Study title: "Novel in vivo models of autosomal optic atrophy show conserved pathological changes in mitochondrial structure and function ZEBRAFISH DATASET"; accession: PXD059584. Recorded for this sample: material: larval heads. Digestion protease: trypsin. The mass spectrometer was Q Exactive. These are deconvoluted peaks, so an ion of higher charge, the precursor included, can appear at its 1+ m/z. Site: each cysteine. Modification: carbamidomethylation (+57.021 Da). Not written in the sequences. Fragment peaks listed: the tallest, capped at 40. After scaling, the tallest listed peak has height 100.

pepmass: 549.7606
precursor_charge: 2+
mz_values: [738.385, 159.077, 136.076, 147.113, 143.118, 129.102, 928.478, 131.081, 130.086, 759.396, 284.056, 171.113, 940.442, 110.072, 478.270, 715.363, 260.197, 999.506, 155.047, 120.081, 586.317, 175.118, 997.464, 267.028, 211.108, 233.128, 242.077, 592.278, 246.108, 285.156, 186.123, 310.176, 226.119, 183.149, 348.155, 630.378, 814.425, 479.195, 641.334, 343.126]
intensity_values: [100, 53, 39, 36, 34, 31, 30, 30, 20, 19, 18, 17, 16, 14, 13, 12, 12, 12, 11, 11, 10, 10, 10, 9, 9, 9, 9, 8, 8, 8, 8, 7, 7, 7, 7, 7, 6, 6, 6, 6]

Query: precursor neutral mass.
1097.507 Da, obtained as 2 × (m/z − 1.00728).

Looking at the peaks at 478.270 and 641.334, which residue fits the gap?
Observed 163.064, residue mass 163.063, matched to tyrosine (Y).

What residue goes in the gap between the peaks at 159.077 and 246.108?
The gap comes to 87.031. The residue that fits is serine (S), residue mass 87.032.

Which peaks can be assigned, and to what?
147.113: y1
260.197: y2
478.270: y4
641.334: y5
738.385: y6
940.442: y8
997.464: y9
159.077: b2
246.108: b3
129.102: y1-H2O
130.086: y1-NH3
343.126: b4-H2O
131.081: a2
348.155: internal PYS
479.195: internal PYSM
592.278: internal PYSML
136.076: Y immonium

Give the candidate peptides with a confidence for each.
{"TGSDPYSMLK": "firm"}

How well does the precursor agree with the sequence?
Theoretical m/z 549.7604; mass error +0.3 ppm.

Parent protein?
Cytochrome c oxidase subunit 5B, mitochondrial (cox5ba, Q6IQU9), residues 54 to 63.

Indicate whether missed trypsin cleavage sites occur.
No missed sites.

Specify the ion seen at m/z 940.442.
That's y8 at m/z 940.442, in other words the last 8 residues (SDPYSMLK), charge 1+.